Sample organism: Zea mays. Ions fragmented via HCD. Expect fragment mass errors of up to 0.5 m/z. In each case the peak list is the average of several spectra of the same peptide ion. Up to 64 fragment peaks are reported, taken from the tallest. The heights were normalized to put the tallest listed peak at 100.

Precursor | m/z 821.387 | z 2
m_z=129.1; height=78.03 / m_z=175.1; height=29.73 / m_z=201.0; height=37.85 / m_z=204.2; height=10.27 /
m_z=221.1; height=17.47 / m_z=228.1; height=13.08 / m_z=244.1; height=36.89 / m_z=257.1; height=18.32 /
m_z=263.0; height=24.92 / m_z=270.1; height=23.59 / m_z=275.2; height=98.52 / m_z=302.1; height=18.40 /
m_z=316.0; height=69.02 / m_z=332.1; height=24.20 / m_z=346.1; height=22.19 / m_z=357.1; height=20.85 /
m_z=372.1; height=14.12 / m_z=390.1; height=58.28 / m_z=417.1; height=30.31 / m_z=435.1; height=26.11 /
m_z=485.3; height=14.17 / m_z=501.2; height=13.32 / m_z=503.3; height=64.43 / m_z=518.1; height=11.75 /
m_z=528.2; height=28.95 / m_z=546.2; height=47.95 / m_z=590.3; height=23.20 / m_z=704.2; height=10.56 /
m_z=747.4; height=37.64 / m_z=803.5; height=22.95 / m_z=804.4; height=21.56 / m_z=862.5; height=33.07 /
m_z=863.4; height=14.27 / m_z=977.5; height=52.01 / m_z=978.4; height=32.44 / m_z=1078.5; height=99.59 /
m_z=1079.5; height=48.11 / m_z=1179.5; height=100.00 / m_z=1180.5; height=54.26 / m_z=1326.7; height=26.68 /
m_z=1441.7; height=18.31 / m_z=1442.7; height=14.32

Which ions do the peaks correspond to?
275.2 -> y2; 390.1 -> y3; 503.3 -> y4; 747.4 -> y6; 862.5 -> y7; 977.5 -> y8; 1078.5 -> y9; 1179.5 -> y10; 590.3 -> y10^2+; 1326.7 -> y11; 1441.7 -> y12; 201.0 -> b2; 316.0 -> b3; 129.1 -> y1-H2O; 257.1 -> y2-H2O; 372.1 -> y3-H2O; 485.3 -> y4-H2O; 546.2 -> b5-H2O; 435.1 -> a4; 863.4 -> y7 M+1; 978.4 -> y8 M+1; 1079.5 -> y9 M+1; 1180.5 -> y10 M+1; 1442.7 -> y12 M+1

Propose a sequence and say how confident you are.
EADFTTDDMILDKK, very high